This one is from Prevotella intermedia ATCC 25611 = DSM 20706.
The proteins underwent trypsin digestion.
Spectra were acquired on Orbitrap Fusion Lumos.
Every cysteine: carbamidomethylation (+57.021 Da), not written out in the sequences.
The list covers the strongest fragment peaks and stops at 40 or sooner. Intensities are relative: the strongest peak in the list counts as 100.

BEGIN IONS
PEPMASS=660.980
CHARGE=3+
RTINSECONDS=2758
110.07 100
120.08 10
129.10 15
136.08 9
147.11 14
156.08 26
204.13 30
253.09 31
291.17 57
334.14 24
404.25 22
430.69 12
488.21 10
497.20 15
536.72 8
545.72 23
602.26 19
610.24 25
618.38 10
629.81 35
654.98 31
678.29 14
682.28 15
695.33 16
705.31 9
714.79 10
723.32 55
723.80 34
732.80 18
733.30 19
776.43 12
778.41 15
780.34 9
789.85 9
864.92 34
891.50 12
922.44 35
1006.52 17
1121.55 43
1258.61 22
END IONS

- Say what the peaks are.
  147.11: y1 +K, 204.13: y2 +G, 291.17: y3 +S, 404.25: y4 +L, 618.38: y6 +TL, 778.41: y7 +C, 891.50: y8 +L, 1006.52: y9 +D, 1121.55: y10 +D, 1258.61: y11 +H, 629.81: y11++, 864.92: y16++, 922.44: y17++ +N[Deamidated], 253.09: b2 +HN[Deamidated], 610.24: b6, 723.32: b7 +L, 430.69: b8++ +H, 488.21: b9++ +D, 545.72: b10++ +D, 602.26: b11++ +L, 682.28: b12++ +C, 732.80: b13++ +T, 129.10: y1-H2O, 705.31: b7-H2O, 536.72: b10-H2O++, 723.80: b13-H2O++, 780.34: b14-H2O++, 695.33: a7, 654.98: precursor-H2O+++, 110.07: imm. H, 733.30: b13++ isotope

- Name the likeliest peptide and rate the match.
  1) HN[Deamidated]GGGWLHDDLCTLLSGK (99%)

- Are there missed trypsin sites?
  None.